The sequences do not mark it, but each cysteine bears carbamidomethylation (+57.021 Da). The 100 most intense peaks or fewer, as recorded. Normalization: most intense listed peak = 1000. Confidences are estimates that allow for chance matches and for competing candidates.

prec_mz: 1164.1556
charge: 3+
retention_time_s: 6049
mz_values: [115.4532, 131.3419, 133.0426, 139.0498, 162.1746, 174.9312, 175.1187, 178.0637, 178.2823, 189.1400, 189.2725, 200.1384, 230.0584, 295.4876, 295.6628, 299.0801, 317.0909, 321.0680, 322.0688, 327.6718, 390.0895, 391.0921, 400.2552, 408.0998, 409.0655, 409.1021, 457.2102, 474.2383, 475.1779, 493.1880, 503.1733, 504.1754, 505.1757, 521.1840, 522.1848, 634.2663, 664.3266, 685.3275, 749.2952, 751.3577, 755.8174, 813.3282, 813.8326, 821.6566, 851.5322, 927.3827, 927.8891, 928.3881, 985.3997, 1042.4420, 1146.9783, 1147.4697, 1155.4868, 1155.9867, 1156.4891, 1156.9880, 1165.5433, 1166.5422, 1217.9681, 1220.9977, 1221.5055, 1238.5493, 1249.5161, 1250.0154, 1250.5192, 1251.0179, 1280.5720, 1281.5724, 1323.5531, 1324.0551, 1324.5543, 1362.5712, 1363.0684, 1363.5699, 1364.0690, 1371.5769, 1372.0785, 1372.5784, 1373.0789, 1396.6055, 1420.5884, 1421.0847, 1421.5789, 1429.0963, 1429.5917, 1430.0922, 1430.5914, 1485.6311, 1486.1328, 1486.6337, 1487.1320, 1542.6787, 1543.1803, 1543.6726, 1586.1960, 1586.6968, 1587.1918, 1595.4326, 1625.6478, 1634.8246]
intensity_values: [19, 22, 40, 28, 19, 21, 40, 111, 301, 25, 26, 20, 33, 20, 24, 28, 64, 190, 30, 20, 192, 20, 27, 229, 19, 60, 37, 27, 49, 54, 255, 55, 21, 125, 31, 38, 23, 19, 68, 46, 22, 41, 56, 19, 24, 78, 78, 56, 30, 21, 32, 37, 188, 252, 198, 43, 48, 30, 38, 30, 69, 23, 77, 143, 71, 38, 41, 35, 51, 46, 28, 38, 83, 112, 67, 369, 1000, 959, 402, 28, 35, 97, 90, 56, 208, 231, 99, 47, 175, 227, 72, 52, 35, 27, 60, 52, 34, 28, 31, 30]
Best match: CCSIIDPFGMPMLDLDDDDDREESLMMNR
Conf.: secure
PTMs: only the fixed ones
Formula: C141H224N38O53S6
Calculated mass: 3489.4325 Da
Precursor mass error: +3.6 ppm
Explained intensity: 71%
Backbone bonds with an ion: 15 of 28
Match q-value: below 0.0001
Protein: E3 ubiquitin-protein ligase CBL-B (CBLB, Q13191)
Observed mass: 3489.445 Da
Assigned peaks: 175.1187 (y1); 664.3266 (y5); 751.3577 (y6); 1280.5720 (y10); 755.8174 (y12 2+); 1625.6478 (y13); 813.3282 (y13 2+); 927.3827 (y15 2+); 1155.4868 (y19 2+); 1220.9977 (y20 2+); 1249.5161 (y21 2+); 1371.5769 (y23 2+); 1429.0963 (y24 2+); 1485.6311 (y25 2+); 321.0680 (b2); 408.0998 (b3); 521.1840 (b4); 634.2663 (b5); 749.2952 (b6); 1146.9783 (y19-NH3 2+); 1362.5712 (y23-H2O 2+); 1363.0684 (y23-NH3 2+); 1420.5884 (y24-NH3 2+); 390.0895 (b3-H2O); 503.1733 (b4-H2O); 133.0426 (a1); 493.1880 (a4); 457.2102 (PMLD internal); 474.2383 (CSII internal); 322.0688 (b2 13C); 391.0921 (b3-H2O 13C); 409.1021 (b3 13C); 504.1754 (b4-H2O 13C); 505.1757 (b4-H2O 13C2); 522.1848 (b4 13C); 813.8326 (y13 2+ 13C); 927.8891 (y15 2+ 13C); 928.3881 (y15 2+ 13C2); 1155.9867 (y19 2+ 13C); 1156.4891 (y19 2+ 13C2); 1156.9880 (y19 2+ 13C3); 1221.5055 (y20 2+ 13C); 1250.0154 (y21 2+ 13C); 1250.5192 (y21 2+ 13C2); 1251.0179 (y21 2+ 13C3); 1281.5724 (y10 13C); 1363.5699 (y23-NH3 2+ 13C); 1364.0690 (y23-NH3 2+ 13C2); 1372.0785 (y23 2+ 13C); 1372.5784 (y23 2+ 13C2); 1373.0789 (y23 2+ 13C3); 1421.0847 (y24-NH3 2+ 13C); 1421.5789 (y24-NH3 2+ 13C2)

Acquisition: The sample was prepared from Homo sapiens. Sample details: strain: U2OS; material: cells; genotype: overexpression of TMEM55B-GFP; extract: GFP immunoprecipitation, gel bands. Protease for the digest: trypsin. Instrument: Orbitrap Fusion Lumos (fragmentation by HCD).